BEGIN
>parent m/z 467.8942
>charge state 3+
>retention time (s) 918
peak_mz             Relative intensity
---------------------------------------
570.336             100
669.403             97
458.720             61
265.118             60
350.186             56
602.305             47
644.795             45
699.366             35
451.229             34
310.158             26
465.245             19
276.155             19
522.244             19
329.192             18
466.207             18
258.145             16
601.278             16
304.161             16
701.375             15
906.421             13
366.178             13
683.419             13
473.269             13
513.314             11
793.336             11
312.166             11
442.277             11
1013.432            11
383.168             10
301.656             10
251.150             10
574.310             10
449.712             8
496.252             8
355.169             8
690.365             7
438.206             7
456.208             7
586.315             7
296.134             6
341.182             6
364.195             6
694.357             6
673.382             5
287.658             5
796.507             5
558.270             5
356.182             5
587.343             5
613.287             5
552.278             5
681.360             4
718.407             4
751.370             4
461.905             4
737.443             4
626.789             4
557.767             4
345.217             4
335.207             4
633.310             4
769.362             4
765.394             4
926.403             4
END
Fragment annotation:
- 258.145: y2-H2O
- 276.155: y2
- 341.182: b4-H2O
- 496.252: b5
- 522.244: y8^2
- 557.767: y9^2
- 558.270: y9^2 iso1
- 601.278: y10^2
- 633.310: y5
- 644.795: y11^2
- 769.362: b7
- 793.336: y6
- 906.421: y7
Suggested sequence: LSSAHLC(+57.02)LEDEK
Probability correct: 99%
Mods: carbamidomethylation on C7 | Theoretical neutral mass: 1400.6606 Da | Mass error: +0.1 ppm | Bond coverage: 8 of 11 | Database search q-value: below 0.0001 | Neutral mass: 1400.661 Da
Probably mixed in: DIHVHVPEGATPK/3 at m/z 467.25, with b3 366.178, b4 465.245, y5 473.269, b5 602.305, y7 699.366, b6 701.375

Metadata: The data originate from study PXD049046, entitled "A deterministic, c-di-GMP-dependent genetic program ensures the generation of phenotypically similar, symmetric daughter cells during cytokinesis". Sample species: Myxococcus xanthus. The sample: material: cells; treatment: biotin 100 µM and cephalexin 35 µg/ml; time: 4 h; medium: 1% CTT liquid medium; extract: streptavidin enrichment of biotinylated proteins, on-bead tryptic digest. Digestion: trypsin. How were the spectra acquired? On Orbitrap Exploris 480, using HCD.